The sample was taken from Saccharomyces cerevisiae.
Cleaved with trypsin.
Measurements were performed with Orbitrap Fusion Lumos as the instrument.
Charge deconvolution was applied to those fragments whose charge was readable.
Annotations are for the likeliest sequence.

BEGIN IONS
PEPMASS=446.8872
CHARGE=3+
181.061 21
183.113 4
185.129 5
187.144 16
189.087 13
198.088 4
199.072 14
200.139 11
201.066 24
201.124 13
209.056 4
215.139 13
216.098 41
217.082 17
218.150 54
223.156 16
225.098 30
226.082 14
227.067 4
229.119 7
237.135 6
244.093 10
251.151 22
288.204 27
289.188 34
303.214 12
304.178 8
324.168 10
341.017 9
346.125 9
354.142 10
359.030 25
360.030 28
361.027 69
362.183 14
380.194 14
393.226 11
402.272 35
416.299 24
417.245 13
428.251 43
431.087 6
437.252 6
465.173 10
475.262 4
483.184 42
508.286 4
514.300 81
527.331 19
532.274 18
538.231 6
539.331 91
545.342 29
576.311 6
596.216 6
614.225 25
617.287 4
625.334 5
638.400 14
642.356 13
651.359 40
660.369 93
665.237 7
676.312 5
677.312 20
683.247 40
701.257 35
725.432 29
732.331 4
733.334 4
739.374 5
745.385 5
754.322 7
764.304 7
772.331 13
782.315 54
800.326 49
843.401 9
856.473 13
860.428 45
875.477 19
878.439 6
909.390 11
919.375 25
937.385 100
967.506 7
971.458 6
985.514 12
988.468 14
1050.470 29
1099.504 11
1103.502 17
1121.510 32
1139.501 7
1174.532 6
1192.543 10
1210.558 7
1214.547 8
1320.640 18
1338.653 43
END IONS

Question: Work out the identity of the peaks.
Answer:
mz,ion
218.150,y(2) +AK
289.188,y(3) +A
402.272,y(4) +I
539.331,y(5) +H
638.400,y(6) +V
725.432,y(7) +S
856.473,y(8) +M
985.514,y(9) +E
225.098,b(2) +HS
354.142,b(3) +E
483.184,b(4) +E
614.225,b(5) +M
701.257,b(6) +S
800.326,b(7) +V
937.385,b(8) +H
1050.470,b(9) +I
1121.510,b(10) +A
1192.543,b(11) +A
200.139,y(2)-H2O
201.124,y(2)-NH3
967.506,y(9)-H2O
465.173,b(4)-H2O
596.216,b(5)-H2O
683.247,b(6)-H2O
782.315,b(7)-H2O
919.375,b(8)-H2O
1103.502,b(10)-H2O
1174.532,b(11)-H2O
772.331,a(7)
909.390,a(8)
1338.653,precursor
185.129,internal IA
189.087,internal SE-CO
199.072,internal SE-H2O
217.082,internal SE
223.156,internal HI-CO
237.135,internal VH
251.151,internal HI
324.168,internal SVH
346.125,internal SEE
393.226,internal HIAA
437.252,internal SVHI

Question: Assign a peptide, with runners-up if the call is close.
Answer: {"HSEEMSVHIAAK": "99%"}